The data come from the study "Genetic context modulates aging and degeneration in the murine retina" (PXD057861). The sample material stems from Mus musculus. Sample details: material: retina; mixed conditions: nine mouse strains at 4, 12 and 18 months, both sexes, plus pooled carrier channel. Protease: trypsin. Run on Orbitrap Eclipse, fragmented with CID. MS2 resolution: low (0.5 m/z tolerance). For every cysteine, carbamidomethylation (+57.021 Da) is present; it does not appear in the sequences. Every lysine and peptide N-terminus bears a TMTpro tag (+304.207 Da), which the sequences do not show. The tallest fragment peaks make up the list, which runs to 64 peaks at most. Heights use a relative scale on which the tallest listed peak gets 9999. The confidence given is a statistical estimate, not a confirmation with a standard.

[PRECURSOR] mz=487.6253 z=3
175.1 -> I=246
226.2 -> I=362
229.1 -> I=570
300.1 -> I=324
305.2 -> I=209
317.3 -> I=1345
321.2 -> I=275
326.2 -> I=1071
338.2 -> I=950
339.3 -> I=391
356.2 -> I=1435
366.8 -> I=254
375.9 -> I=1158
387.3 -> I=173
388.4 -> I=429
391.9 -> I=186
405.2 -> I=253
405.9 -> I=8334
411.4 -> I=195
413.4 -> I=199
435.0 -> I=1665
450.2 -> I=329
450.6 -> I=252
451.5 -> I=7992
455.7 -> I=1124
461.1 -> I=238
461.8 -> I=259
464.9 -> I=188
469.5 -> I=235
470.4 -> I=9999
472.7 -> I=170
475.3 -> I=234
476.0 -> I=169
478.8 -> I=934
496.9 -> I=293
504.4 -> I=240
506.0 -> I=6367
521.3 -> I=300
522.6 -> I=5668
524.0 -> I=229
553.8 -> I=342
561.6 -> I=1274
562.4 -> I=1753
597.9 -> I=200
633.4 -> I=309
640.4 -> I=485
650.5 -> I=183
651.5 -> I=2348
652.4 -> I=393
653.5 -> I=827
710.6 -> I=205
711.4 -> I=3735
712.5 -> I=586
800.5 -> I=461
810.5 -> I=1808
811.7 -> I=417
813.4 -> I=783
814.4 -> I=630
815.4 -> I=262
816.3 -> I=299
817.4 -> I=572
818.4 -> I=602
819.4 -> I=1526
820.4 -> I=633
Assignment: YTAAVEAK
Reliability: 0.99
Lower-ranked matches: none found
Formula: C54[13C]14H111N11[15N]4O19
Monoisotopic mass: 1459.8532 Da
Precursor error: +0.6 ppm
Backbone bonds with an ion: 5 of 7
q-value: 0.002
Protein: Prohibitin-2 (Phb2, O35129)
Residues: 193-200
Peptide ends: one end was not made by the enzyme
What each peak is: 226.2: y_1(2+); 326.2: y_3(2+); 356.2: b_4(2+); 375.9: y_4(2+); 405.9: b_5(2+); 451.5: y_1; 470.4: b_6(2+); 504.4: y_2-H2O; 506.0: b_7(2+); 522.6: y_2; 640.4: b_3; 651.5: y_3; 652.4: y_3 iso1; 711.4: b_4; 712.5: b_4 iso1; 810.5: b_5